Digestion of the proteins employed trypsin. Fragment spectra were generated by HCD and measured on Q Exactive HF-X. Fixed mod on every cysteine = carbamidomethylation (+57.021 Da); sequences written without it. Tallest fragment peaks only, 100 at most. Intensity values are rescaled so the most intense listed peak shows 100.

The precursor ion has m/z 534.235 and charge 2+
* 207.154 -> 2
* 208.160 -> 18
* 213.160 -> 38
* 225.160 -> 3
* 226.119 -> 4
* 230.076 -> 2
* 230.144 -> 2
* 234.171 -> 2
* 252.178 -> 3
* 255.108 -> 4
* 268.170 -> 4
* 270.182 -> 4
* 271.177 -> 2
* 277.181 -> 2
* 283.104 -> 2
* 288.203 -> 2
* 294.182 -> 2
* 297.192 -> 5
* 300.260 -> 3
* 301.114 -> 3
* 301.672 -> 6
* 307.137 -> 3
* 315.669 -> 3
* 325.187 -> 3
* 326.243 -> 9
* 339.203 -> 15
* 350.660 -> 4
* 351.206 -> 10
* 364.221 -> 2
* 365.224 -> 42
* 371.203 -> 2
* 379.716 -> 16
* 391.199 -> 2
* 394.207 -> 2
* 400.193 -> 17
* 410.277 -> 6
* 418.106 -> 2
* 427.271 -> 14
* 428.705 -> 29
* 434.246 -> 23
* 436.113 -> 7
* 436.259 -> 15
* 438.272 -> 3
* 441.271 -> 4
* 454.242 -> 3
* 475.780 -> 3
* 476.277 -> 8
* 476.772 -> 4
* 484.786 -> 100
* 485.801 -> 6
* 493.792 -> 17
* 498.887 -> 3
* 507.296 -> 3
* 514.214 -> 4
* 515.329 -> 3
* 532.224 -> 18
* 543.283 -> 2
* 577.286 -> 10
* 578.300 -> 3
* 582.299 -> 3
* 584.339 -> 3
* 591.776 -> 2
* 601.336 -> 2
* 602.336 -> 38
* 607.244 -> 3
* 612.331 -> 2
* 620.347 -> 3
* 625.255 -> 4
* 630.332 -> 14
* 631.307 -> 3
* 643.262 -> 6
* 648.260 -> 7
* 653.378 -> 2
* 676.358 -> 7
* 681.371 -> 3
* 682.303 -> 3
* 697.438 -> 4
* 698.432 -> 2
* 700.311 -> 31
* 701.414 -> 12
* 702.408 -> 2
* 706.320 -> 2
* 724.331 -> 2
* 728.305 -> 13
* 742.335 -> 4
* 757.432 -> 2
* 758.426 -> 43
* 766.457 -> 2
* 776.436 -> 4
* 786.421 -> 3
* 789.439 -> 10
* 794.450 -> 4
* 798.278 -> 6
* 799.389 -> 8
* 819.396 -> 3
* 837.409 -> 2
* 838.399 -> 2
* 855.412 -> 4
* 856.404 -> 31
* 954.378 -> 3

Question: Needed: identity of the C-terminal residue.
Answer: R, that is, arginine.

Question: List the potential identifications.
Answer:
- LGVS(+79.97)VS(+79.97)PSR(+6.02) (prob. 99%)

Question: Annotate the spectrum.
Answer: y2 268.170; y3 365.224; y4 532.224; y8 954.378; b3 270.182; y4-H3PO4 434.246; y4-H2O 514.214; y6-H3PO4 700.311; y6-H3PO4(2+) 350.660; y7-H3PO4 799.389; y7-H3PO4(2+) 400.193; y8-H3PO4 856.404; y8-H3PO4(2+) 428.705; b4-H3PO4 339.203; b5-H3PO4 438.272

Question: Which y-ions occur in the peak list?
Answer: y2, y3, y4 and y8.

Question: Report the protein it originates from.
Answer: Zinc finger CCCH domain-containing protein 18 (ZC3H18, Q86VM9), residues 529 to 537.

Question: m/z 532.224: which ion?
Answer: m/z 532.224 corresponds to y4, i.e. the last 4 residues (SPSR), charge 1+.